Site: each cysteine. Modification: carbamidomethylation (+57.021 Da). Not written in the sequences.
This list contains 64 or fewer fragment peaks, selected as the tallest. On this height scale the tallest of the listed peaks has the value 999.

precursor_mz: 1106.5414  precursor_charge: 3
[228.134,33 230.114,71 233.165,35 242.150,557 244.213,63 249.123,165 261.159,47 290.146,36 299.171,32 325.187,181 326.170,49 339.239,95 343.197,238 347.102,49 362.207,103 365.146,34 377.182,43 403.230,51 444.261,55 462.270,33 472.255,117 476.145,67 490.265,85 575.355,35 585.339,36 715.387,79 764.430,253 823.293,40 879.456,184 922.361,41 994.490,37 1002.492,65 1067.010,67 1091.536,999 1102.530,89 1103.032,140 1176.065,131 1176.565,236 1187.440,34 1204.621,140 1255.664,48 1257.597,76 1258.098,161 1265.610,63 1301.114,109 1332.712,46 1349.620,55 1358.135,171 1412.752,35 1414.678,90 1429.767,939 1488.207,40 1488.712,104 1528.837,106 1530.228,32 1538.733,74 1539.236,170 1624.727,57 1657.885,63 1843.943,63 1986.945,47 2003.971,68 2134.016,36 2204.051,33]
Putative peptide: LQTFLNSYFAECGEEVPKIPDDTFILDR - 0.99
Modifications: only the fixed ones | Calculated monoisotopic mass: 3316.5962 Da | Precursor mass error: +1.9 ppm | Intensity explained: 93% | Measured neutral mass: 3316.602 Da
Fragment annotation:
* 1091.536 = y9+
* 1429.767 = y12+
* 242.150 = b2+
* 764.430 = y6+
* 343.197 = b3+
* 1176.565 = y20++ isotope
* 879.456 = y7+
* 325.187 = b3-H2O+
* 1358.135 = y23++
* 1539.236 = y26++ isotope
* 249.123 = int(TF)
* 1258.098 = y21++ isotope
* 1204.621 = y10+
* 1103.032 = y19++ isotope
* 1176.065 = y20++
* 472.255 = b4-H2O+
* 1301.114 = y22++
* 1528.837 = y13+
* 1488.712 = y25++ isotope
* 362.207 = int(TFL)
* 339.239 = int(PKI)
* 1414.678 = y24++
* 1102.530 = y19++
* 490.265 = b4+
* 715.387 = y12++
* 1257.597 = y21++
* 1538.733 = y26++
* 230.114 = int(QT)
* 2003.971 = y17+
* 476.145 = int(ECGE)
* 1067.010 = y18++
* 1002.492 = y17++
* 1843.943 = y16+
* 1657.885 = y14+
* 1349.620 = y23-NH3++
* 403.230 = y3+
* 347.102 = int(ECG)
* 326.170 = b3-NH3+
* 1986.945 = y17-NH3+
* 261.159 = int(FL)
* 1332.712 = y11+
* 377.182 = int(QTF)
* 1488.207 = y25++
* 994.490 = y8+
* 290.146 = y2+
* 585.339 = b5-H2O+
* 233.165 = int(FL-CO)
* 1412.752 = y12-NH3+
* 365.146 = int(NSY)
* 2204.051 = y19+
* 462.270 = a4+
* 228.134 = int(LN)
* 1530.228 = y26-NH3++

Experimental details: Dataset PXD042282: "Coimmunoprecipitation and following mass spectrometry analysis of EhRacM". In terms of species, the sample is from Entamoeba histolytica HM-1:IMSS. Sample conditions: strain: HM-1:IMSS; material: trophozoites; genotype: empty vector (pEhEx-HA mock); treatment: DSP crosslinking; medium: BIS medium; extract: anti-HA co-immunoprecipitation eluate. Proteins were subjected to digestion with trypsin. The measurements were made on Orbitrap Fusion Lumos.